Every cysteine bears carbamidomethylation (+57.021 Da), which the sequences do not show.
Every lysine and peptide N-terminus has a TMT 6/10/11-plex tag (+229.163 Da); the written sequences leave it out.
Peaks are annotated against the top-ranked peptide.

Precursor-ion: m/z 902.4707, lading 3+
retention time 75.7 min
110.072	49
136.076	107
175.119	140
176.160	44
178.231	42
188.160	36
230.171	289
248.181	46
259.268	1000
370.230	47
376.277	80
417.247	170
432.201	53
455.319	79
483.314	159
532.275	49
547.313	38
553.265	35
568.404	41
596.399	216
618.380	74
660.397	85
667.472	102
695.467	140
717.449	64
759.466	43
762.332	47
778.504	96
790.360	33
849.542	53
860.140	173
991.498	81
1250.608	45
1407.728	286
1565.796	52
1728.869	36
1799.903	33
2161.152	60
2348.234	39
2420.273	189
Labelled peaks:
- y1 +R, 175.119
- y3 +IE, 417.247
- y4 +D, 532.275
- y6 +EE, 790.360
- y9 +PYK, 1407.728
- y11 +GT, 1565.796
- y12 +Y, 1728.869
- y13 +A, 1799.903
- b3 +M(ox)GL, 547.313
- b4 +L, 660.397
- b5 +V, 759.466
- b2-CH4SO, 370.230
- b3-CH4SO, 483.314
- b4-CH4SO, 596.399
- b5-CH4SO, 695.467
- int. PYK, 618.380
- int. PYKEED, 991.498
- Imm-Y, 136.076
- whole tag, 230.171
Match: M(ox)GLLVM(ox)AYGTPYKEEDIER 0.99
Chemical formula: C114[13C]8H195N25[15N]2O37S2
Theoretical neutral mass: 2704.3858 Da
Error: +1.7 ppm
Matched intensity: 47%
Cleavages seen: 11 of 18
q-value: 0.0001
Organism: Bacillus subtilis
Precursor neutral mass: 2704.390 Da

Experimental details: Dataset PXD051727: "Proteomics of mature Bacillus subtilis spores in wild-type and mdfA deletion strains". Sample organism: Bacillus subtilis PY79. Sample details: strain: PY79; material: mature spores; extract: high pH reversed-phase peptide fraction; fraction: 3. Proteins were cut into peptides with trypsin. Measured on Orbitrap Fusion.